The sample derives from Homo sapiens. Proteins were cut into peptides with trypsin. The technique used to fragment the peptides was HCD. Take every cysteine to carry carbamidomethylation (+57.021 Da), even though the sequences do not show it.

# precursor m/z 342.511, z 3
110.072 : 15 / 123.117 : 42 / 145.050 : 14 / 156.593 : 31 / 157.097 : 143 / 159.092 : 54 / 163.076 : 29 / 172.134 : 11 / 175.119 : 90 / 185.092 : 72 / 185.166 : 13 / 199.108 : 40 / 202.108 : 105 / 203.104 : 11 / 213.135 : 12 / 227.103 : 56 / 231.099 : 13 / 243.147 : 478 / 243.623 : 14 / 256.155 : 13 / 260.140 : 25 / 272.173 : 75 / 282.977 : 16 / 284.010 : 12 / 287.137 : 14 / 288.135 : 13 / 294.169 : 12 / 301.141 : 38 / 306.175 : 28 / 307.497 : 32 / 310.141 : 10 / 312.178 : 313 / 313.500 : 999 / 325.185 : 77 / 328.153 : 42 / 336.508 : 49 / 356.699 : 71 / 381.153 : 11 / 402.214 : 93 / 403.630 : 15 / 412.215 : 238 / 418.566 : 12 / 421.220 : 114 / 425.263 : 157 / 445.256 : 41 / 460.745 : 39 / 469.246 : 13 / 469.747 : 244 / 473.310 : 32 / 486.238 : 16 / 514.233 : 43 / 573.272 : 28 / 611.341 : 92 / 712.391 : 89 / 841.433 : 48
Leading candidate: SPETWIHR
Confidence: 99%
Formula: C46H68N14O13; Matched intensity: 72%; Protein's organism: Homo sapiens; Measured neutral mass: 1024.511 Da; Order not fixed by the main ion series: none
Annotation:
* 110.07 = Imm-H
* 156.59 = y2++
* 157.10 = a2
* 159.09 = Imm-W
* 175.12 = y1
* 185.09 = b2
* 199.11 = internal-PE-CO
* 203.10 = internal-ET-CO
* 213.14 = y3++
* 227.10 = internal-PE
* 231.10 = internal-ET
* 260.14 = internal-TW-CO
* 288.14 = internal-TW
* 294.17 = y2-H2O
* 306.18 = y4++
* 310.14 = internal-PET-H2O
* 312.18 = y2
* 313.50 = y7+++
* 328.15 = internal-PET
* 336.51 = prec-H2O+++
* 356.70 = y5++
* 412.22 = y6-H2O++
* 421.22 = y6++
* 425.26 = y3
* 460.75 = y7-H2O++
* 469.75 = y7++
* 514.23 = internal-PETW
* 611.34 = y4
* 712.39 = y5
* 841.43 = y6